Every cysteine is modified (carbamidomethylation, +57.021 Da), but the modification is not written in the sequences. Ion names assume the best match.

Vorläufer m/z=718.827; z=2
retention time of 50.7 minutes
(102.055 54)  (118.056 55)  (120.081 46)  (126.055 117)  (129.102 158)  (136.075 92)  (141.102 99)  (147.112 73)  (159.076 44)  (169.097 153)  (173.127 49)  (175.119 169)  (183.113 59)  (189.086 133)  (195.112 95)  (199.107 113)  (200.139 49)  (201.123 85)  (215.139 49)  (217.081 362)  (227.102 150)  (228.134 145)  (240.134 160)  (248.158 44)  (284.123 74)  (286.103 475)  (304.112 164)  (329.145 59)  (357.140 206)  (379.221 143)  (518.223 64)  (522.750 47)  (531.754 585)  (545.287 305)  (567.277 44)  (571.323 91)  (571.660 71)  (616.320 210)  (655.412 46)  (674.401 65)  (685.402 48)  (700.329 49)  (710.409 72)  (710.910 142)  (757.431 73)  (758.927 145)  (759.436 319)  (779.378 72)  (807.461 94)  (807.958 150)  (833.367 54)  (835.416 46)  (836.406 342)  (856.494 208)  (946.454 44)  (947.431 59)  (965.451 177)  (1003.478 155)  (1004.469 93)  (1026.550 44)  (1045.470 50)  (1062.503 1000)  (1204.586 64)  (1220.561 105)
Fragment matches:
- y9+, 1062.503
- y9++, 531.754
- b3-H2O+, 286.103
- b2+, 217.081
- y7+, 836.406
- y4+, 545.287
- y5+, 616.320
- b4-H2O+, 357.140
- y8+, 965.451
- y1+, 175.119
- b3+, 304.112
- internal-AP, 169.097
- internal-PE, 227.102
- a2+, 189.086
- internal-PE-CO, 199.107
- y11+, 1220.561
- internal-AP-CO, 141.102
- immonium Y, 136.075
- internal-PEG, 284.123
- y6+, 779.378
- internal-PEGYA, 518.223
- y8-H2O+, 947.431
- immonium E, 102.055
- y9-NH3+, 1045.470
- y9-H2O++, 522.750
- internal-SA, 159.076
- y10++, 567.277
Matches:
  SESAPEGYAPLCR - near certain, 99%
Formula: C60H93N17O22S
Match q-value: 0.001
From protein: serine C-palmitoyltransferase (Mp_3g06230, A0AAF6AXY5)
Residues: 36-48
Neutral mass: 1435.639 Da
Residues the ladder does not order: S1-E2, P10-C12

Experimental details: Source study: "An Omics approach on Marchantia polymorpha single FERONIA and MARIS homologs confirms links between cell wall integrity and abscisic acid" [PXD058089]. The sample originates from Marchantia polymorpha. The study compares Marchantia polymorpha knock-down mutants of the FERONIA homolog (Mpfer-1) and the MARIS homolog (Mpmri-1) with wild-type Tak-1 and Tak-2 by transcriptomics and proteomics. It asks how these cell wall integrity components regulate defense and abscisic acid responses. Sample conditions: run type: fraction series; material: thallus with rhizoids; pooled conditions: Tak-1, Tak-2, Mpfer-1, Mpmri-1; extract: strong cation exchange fractionation; fraction: SCX fraction 5. For digestion, trypsin was used. Instrument: Q Exactive Plus; fragmentation: HCD.